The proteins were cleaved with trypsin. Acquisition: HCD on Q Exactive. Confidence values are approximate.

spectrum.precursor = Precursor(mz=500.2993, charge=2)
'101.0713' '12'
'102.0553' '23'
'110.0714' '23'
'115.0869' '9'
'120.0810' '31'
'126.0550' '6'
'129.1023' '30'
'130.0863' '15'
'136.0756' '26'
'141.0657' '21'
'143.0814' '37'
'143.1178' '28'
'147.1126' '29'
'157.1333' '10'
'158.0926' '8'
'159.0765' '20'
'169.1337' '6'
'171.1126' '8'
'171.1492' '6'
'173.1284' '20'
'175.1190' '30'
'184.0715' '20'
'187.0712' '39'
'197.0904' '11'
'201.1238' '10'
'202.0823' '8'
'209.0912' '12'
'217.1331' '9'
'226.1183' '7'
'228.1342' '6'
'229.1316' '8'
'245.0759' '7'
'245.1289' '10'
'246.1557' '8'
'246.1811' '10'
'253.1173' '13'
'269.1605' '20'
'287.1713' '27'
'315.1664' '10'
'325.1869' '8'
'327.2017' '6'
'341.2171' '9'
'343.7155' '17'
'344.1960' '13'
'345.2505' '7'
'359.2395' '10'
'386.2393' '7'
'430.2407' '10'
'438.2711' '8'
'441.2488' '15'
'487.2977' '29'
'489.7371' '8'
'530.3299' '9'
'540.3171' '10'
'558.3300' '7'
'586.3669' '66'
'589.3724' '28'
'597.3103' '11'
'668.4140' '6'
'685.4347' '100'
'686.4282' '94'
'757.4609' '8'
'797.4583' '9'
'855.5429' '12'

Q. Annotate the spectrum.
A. 685.4347 -> y_6+; 586.3669 -> y_5+; 175.1190 -> y_1+; 487.2977 -> y_4+; 287.1713 -> a_4+; 184.0715 -> b_3-H2O+; 101.0713 -> imm. Q; 855.5429 -> y_8+; 315.1664 -> b_4+; 359.2395 -> y_3+; 341.2171 -> int VQL; 202.0823 -> b_3+; 158.0926 -> y_1-NH3+; 229.1316 -> y_2-NH3+; 246.1557 -> y_2+; 327.2017 -> int VVQ; 668.4140 -> y_6-NH3+

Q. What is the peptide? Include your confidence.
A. GSGIVVQLAR
Estimated probability: 0.99

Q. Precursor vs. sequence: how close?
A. That is an error of -3.2 ppm, since the calculated m/z is 500.3009.